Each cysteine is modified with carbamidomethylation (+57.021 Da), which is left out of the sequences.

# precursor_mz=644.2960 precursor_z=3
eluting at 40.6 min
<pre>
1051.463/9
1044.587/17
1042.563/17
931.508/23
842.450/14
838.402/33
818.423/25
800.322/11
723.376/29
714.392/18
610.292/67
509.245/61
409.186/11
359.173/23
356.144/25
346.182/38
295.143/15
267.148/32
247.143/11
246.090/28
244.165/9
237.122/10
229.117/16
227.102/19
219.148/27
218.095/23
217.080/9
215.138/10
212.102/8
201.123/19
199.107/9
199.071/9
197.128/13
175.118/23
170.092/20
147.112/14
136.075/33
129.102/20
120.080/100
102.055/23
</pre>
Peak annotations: 175.12 y1+ +R; 346.18 y3+ +GN; 509.25 y4+ +Y; 610.29 y5+ +T; 723.38 y6+ +L; 838.40 y7+ +D; 295.14 b2+ +FF; 409.19 b3+ +N; 267.15 a2+; 197.13 internal LT-H2O; 199.07 internal ES-H2O; 199.11 internal PE-CO; 201.12 internal LD-CO; 212.10 internal NP; 215.14 internal LT; 217.08 internal ES; 227.10 internal PE; 229.12 internal LD; 356.14 internal PEE; 359.17 internal FNP; 102.06 Imm-E; 120.08 Imm-F; 136.08 Imm-Y
Best match: FFNPEESELDLTYGNR (confidence 0.99)
Chemical formula: C86H123N21O30
Calculated mass: 1929.8745 Da
Mass error: -4.3 ppm
Share of listed intensity explained: 68%
Bond coverage: 8 of 15
From protein: Glucose-6-phosphate 1-dehydrogenase (G6PD, P11413)
Protein positions: 412-427
Neutral mass: 1929.866 Da
Stretches of unproven order: P4-L9, G14-N15

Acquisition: Species sampled: Homo sapiens. Sample conditions: run type: fraction series; strain: MHCC97H; material: cells; health: hepatocellular carcinoma; method: Q Exactive, data-dependent LC-MS/MS. Fragmented by HCD.